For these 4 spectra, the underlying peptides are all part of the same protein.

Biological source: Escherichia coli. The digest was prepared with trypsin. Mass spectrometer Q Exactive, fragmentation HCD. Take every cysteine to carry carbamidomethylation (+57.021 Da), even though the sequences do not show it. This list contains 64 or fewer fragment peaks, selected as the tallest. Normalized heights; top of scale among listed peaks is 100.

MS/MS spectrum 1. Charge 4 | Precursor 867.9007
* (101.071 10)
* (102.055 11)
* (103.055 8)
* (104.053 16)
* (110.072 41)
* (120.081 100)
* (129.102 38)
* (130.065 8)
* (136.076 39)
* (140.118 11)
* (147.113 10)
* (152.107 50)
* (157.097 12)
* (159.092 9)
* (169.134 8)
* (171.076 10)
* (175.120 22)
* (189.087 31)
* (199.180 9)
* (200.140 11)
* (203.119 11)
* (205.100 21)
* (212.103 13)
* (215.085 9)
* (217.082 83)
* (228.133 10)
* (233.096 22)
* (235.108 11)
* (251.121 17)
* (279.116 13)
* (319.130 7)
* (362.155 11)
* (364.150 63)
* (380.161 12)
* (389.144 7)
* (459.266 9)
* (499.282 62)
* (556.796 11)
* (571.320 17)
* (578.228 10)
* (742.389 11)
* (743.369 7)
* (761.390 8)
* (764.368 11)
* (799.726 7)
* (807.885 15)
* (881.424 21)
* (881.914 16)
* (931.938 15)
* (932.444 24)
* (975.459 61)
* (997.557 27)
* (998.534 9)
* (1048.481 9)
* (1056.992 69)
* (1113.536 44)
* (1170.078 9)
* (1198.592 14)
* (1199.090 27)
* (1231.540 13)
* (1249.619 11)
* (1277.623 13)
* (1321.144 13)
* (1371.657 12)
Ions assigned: [(101.071, "immonium Q"), (102.055, "immonium E"), (104.053, "immonium M"), (110.072, "immonium H"), (120.081, "immonium F"), (129.102, "int VG-CO"), (136.076, "immonium Y"), (157.097, "int VG"), (175.120, "y1"), (189.087, "a2"), (205.100, "int MT-CO"), (215.085, "int MT-H2O"), (217.082, "b2"), (233.096, "int MT"), (235.108, "int FS"), (251.121, "int FM-CO"), (279.116, "int FM"), (364.150, "b3"), (459.266, "y4"), (499.282, "y9^2"), (556.796, "y10^2"), (578.228, "b5-H2O"), (742.389, "y7"), (764.368, "y13^2"), (807.885, "y14^2"), (881.424, "y15^2"), (931.938, "y16^2"), (932.444, "y16^2 isotope"), (975.459, "y17^2"), (997.557, "y9"), (1048.481, "y18-NH3^2"), (1056.992, "y18^2"), (1113.536, "y19^2"), (1170.078, "y20^2"), (1198.592, "y21^2"), (1199.090, "y21^2 isotope"), (1277.623, "y23^2"), (1321.144, "y24^2"), (1371.657, "y25^2")]
Call: SEFMTMTSGTGLLYSTFSHYDDVRPGEVGQR, probability 99%

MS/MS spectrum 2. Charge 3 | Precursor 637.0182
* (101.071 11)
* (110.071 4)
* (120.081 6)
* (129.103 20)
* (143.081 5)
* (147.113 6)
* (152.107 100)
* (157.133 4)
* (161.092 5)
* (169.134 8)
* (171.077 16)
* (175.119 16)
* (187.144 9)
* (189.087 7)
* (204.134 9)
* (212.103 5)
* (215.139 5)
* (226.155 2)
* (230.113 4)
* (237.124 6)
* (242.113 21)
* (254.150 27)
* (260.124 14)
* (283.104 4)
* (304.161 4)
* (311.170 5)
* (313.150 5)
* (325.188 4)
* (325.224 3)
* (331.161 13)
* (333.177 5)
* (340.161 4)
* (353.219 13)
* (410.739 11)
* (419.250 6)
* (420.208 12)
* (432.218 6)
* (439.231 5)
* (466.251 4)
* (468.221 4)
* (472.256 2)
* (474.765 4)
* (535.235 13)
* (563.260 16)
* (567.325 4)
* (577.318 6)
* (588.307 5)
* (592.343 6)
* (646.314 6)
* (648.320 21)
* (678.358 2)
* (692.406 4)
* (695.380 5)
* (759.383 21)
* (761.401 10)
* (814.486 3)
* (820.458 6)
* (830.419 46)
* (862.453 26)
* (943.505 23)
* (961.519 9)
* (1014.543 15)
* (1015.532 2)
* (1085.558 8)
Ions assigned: [(101.071, "immonium Q"), (129.103, "y1-H2O"), (147.113, "y1"), (204.134, "y2"), (226.155, "a2"), (237.124, "b2-NH3"), (254.150, "b2"), (325.224, "a3"), (333.177, "y3"), (340.161, "int PNQ"), (353.219, "b3"), (410.739, "b7^2"), (420.208, "y4"), (466.251, "b8-NH3^2"), (468.221, "int PNQQ"), (472.256, "y9-H2O^2"), (474.765, "b8^2"), (535.235, "y5"), (648.320, "y6"), (692.406, "b6"), (761.401, "y7"), (820.458, "b7"), (862.453, "y8"), (943.505, "y9-H2O"), (961.519, "y9")]
Call: GK[Crotonyl]VKPNQQVTIIDSEGK, probability 99%

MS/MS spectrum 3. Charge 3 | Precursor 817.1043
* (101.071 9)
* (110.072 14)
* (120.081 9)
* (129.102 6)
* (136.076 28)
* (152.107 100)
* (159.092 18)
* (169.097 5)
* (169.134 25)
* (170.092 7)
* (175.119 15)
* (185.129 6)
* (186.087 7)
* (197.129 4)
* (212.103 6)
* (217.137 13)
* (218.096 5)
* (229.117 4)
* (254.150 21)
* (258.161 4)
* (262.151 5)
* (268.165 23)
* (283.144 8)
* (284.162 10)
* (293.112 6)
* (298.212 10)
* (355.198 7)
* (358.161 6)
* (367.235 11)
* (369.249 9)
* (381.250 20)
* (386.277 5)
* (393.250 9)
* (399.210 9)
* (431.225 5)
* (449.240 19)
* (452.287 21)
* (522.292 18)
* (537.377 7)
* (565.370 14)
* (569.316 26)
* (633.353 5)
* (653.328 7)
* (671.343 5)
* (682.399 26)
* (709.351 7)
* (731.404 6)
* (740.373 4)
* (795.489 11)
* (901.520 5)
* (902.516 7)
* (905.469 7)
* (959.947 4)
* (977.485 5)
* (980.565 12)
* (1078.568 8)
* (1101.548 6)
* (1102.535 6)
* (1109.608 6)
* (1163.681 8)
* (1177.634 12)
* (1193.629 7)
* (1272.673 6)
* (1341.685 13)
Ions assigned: [(101.071, "immonium Q"), (110.072, "immonium H"), (120.081, "immonium F"), (136.076, "immonium Y"), (175.119, "y1"), (254.150, "b2"), (262.151, "y2"), (367.235, "b3"), (399.210, "y3"), (569.316, "y5"), (682.399, "y6"), (795.489, "y7"), (980.565, "y9"), (1078.568, "b10"), (1109.608, "y10"), (1177.634, "b11"), (1272.673, "y11")]
Call: GK[Crotonyl]LFLGHGAEVYEGQIIGIHSR, probability 99%

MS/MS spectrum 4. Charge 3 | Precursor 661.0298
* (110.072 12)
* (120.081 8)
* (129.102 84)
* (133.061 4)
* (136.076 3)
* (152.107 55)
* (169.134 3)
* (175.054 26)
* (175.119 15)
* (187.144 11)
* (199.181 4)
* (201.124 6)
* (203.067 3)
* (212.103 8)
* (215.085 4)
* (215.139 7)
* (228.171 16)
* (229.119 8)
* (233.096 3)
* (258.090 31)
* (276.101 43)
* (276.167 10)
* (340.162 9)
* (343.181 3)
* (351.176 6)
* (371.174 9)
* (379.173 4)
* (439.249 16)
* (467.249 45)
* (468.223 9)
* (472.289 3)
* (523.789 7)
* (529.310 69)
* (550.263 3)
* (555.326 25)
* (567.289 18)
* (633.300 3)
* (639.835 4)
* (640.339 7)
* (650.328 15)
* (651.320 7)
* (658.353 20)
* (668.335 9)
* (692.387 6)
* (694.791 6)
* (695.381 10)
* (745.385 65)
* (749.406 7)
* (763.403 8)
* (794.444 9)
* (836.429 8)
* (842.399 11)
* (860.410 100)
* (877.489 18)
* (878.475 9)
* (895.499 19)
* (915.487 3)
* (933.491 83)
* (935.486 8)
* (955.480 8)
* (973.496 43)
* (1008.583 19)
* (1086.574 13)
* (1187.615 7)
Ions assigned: [(175.119, "y1"), (187.144, "int TI-CO"), (201.124, "int VT"), (203.067, "int DS"), (212.103, "int PN"), (215.139, "int TI"), (228.171, "b2"), (229.119, "int ID"), (276.167, "y2"), (340.162, "int PNQ"), (439.249, "b8-H2O^2"), (468.223, "int PNQQ"), (472.289, "y3"), (529.310, "y4"), (567.289, "int PNQQV"), (640.339, "y5-H2O"), (658.353, "y5"), (668.335, "int PNQQVT"), (695.381, "b6"), (745.385, "y6"), (763.403, "y13-NH3^2"), (794.444, "b7"), (842.399, "y7-H2O"), (860.410, "y7"), (877.489, "b8-H2O"), (878.475, "b8-NH3"), (895.499, "b8"), (955.480, "y8-H2O"), (973.496, "y8"), (1008.583, "b9"), (1086.574, "y9"), (1187.615, "y10")]
Call: VKPNQQVTIIDSEGK[Crotonyl]TR, probability 99%

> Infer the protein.
Large ribosomal subunit assembly factor BipA (bipA, P0A3B3).

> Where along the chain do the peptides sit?
GKVKPNQQVTIIDSEGK (229-245), VKPNQQVTIIDSEGKTR (231-247), SEFMTMTSGTGLLYSTFSHYDDVRPGEVGQR (453-483), GKLFLGHGAEVYEGQIIGIHSR (508-529).

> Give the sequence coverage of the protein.
The coverage comes to 72 of 607 residues, or 12%.